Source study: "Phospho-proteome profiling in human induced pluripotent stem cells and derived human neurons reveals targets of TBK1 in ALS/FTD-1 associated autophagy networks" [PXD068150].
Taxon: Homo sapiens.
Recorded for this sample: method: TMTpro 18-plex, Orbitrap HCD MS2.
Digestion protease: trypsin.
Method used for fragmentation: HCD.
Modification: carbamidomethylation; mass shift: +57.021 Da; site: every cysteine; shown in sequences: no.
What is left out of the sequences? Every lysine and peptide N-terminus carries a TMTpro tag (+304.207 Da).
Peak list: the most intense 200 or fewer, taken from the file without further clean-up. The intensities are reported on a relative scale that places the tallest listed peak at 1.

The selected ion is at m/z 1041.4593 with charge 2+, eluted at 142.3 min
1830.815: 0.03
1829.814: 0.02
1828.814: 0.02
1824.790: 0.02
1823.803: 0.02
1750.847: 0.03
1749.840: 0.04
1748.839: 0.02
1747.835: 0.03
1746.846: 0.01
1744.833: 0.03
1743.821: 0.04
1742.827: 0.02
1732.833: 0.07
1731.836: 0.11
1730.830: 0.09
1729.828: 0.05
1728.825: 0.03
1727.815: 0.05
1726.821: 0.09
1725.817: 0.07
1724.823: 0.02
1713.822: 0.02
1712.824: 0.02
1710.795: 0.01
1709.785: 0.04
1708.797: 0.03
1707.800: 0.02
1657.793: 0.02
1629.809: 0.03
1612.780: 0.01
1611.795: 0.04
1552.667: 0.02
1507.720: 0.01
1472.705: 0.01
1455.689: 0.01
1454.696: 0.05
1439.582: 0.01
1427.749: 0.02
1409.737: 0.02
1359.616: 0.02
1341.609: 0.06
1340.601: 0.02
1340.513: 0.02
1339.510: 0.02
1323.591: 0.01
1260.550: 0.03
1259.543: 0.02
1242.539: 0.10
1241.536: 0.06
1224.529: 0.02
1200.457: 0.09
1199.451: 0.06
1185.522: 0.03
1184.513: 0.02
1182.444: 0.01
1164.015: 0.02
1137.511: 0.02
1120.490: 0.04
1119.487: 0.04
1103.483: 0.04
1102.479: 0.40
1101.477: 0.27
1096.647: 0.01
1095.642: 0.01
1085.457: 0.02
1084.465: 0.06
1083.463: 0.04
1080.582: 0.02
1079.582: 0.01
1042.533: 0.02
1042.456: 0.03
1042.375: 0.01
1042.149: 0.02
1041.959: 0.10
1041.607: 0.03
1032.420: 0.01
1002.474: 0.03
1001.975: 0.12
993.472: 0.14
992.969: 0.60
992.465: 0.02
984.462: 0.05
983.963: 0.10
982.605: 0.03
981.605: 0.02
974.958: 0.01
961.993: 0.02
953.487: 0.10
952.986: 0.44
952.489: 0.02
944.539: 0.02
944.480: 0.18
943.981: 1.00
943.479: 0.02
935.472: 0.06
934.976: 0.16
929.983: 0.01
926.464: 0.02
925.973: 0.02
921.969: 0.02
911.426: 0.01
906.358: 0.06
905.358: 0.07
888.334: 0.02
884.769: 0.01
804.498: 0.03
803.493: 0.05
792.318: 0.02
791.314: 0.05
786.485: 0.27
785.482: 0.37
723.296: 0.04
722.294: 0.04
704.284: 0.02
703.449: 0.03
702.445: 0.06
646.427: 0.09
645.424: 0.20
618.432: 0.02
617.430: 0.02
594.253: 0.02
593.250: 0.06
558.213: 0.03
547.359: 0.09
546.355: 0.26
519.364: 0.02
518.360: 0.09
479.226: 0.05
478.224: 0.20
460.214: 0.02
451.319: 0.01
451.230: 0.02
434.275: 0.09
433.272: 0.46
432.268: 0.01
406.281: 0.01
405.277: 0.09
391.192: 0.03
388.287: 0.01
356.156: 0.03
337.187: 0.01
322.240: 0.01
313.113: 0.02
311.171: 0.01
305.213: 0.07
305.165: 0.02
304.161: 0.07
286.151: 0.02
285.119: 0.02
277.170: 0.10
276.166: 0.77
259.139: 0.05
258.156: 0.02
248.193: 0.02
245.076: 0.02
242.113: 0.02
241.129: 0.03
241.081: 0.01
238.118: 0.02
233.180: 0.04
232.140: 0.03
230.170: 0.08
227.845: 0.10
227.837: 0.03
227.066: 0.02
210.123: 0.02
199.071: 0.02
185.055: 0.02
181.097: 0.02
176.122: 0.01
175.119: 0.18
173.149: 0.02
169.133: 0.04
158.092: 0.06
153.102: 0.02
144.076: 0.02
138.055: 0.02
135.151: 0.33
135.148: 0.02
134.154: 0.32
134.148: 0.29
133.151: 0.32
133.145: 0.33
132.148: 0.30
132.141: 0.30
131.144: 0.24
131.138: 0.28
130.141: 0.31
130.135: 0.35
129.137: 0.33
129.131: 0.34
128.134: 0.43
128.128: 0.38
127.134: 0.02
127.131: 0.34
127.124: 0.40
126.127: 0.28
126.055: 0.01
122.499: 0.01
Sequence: QIVGT(ph)PVNS(ph)EDSDTR
Confidence in the match: 0.99
Elemental formula: C73[13C]7H135N21[15N]2O37P2 | Mass error: +0.0 ppm | Share of listed intensity explained: 61% | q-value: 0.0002 | Protein: Deoxynucleotidyltransferase terminal-interacting protein 2 (DNTTIP2, Q5QJE6) | Observed mass: 2080.904 Da | Order taken from the database: P6-V7, N8-S9
Peak labels: y1 at 175.119; y2 at 276.166; y3 at 391.192; y4 at 478.224; y5 at 593.250; y6 at 722.294; y10 at 1199.451; b1 at 433.272; b2 at 546.355; b3 at 645.424; b4 at 702.445; b7 at 1079.582; y1-NH3 at 158.092; y2-H2O at 258.156; y2-NH3 at 259.139; y4-H2O at 460.214; y6-H2O at 704.284; y7-H3PO4 at 791.314; y8-H3PO4 at 905.358; y10-H3PO4 at 1101.477; y12-H3PO4 at 1339.510; b5-H3PO4 at 785.482; b7-H3PO4 at 981.605; b8-H3PO4 at 1095.642; a1 at 405.277; a2 at 518.360; a3 at 617.430; precursor-H3PO4^2 at 992.465; internal PVN at 311.171; intact tag at 305.213; tag reporter at 126.127; tag reporter at 127.124; tag reporter at 127.131; tag reporter at 127.134; tag reporter at 128.128; tag reporter at 128.134; tag reporter at 129.131; tag reporter at 129.137; tag reporter at 130.135; tag reporter at 130.141; tag reporter at 131.138; tag reporter at 131.144; tag reporter at 132.141; tag reporter at 132.148; tag reporter at 133.145; tag reporter at 133.151; tag reporter at 134.148; tag reporter at 134.154; tag reporter at 135.148; tag reporter at 135.151; y1 13C at 176.122; y2 13C at 277.170; a1 13C at 406.281; b1 13C at 434.275; y4 13C at 479.226; a2 13C at 519.364; b2 13C at 547.359; y5 13C at 594.253; a3 13C at 618.432; b3 13C at 646.427; b4 13C at 703.449; y6 13C at 723.296; b5-H3PO4 13C at 786.485; y7-H3PO4 13C at 792.318; y8-H3PO4 13C at 906.358; b7 13C at 1080.582; b8-H3PO4 13C at 1096.647; y10 13C at 1200.457; y12-H3PO4 13C at 1340.513